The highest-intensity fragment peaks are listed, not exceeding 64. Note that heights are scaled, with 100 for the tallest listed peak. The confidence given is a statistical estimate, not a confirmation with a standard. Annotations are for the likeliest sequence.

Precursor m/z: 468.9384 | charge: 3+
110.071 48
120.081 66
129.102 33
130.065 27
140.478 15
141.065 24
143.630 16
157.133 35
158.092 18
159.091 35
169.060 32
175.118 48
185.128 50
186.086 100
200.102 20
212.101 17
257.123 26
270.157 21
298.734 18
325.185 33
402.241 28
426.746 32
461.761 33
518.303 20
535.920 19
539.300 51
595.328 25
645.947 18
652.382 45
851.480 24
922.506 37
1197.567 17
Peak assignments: y1 +R (175.12), y4 +GVA (402.24), y5 +H (539.30), y5²⁺ (270.16), y6 +L (652.38), y8 +AQ (851.48), y9 +A (922.51), y9²⁺ (461.76), y10²⁺ +L (518.30), b2 +AN (186.09), b3 +A (257.12), b2-NH3 (169.06), a2 (158.09), int AL-CO (157.13), int AL (185.13), int AQ (200.10), Imm-H (110.07)
ID: ANALLAAQLHGVAR 99%
Modified residues: none | Calculated monoisotopic mass: 1403.7997 Da | Precursor error: -4.5 ppm | Share of listed intensity explained: 62% | Cleavages seen: 9 of 13 | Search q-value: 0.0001 | Observed mass: 1403.793 Da | Order taken from the database: A1-N2, A7-Q8, G11-A13

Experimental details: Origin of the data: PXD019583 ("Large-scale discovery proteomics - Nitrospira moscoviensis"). Material from Nitrospira moscoviensis was analysed. The sample: run type: fraction series; strain: M-1; genome: NZ_CP011801.1; material: cells; medium: NOB mineral salts medium with nitrite; setting: membrane bioreactor, steady state; extract: soluble protein fraction, high pH reversed-phase fractionated; fraction: high pH fraction 7. Protease for the digest: trypsin. Instrument used: Q Exactive.